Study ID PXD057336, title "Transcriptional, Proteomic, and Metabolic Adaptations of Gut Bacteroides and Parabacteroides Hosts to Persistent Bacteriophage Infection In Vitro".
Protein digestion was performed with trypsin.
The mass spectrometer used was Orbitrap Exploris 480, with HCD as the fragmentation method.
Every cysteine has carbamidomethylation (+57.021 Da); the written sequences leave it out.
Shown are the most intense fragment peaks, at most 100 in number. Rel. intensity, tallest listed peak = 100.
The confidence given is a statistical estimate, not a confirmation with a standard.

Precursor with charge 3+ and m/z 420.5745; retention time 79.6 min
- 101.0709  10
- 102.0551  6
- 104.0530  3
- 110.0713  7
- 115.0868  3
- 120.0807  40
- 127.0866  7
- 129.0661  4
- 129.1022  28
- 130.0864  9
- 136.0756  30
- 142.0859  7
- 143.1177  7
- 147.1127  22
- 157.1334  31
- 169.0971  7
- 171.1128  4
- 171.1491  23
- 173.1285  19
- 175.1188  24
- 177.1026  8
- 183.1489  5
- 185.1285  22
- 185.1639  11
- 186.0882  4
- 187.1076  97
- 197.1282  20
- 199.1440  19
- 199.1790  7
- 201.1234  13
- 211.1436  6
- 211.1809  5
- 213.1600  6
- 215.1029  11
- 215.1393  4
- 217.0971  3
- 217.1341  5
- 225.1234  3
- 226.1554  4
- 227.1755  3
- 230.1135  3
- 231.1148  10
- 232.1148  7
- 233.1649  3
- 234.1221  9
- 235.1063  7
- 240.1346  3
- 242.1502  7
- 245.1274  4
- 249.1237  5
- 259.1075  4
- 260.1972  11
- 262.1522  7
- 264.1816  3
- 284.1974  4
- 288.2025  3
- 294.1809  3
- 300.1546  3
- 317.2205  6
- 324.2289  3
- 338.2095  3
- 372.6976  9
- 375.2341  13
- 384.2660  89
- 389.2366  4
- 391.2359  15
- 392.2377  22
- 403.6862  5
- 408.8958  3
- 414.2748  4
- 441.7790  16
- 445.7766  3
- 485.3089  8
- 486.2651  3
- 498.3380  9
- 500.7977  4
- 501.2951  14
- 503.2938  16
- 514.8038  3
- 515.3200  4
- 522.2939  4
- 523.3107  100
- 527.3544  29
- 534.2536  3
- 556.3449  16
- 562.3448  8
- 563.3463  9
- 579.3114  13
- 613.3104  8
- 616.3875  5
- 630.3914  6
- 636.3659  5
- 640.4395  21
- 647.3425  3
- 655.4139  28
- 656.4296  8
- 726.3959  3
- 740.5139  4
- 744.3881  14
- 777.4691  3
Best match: DVYDLRPLLR
How sure: 0.99
Chemical formula: C57H94N16O16 | Monoisotopic mass: 1258.7034 Da | Neutral mass: 1258.702 Da
Ion assignments:
136.08: imm Y
175.12: y1
187.11: a2
215.10: b2
288.20: y2
324.23: internal-PLL
384.27: y6++
441.78: y7++
498.34: y4
523.31: y8++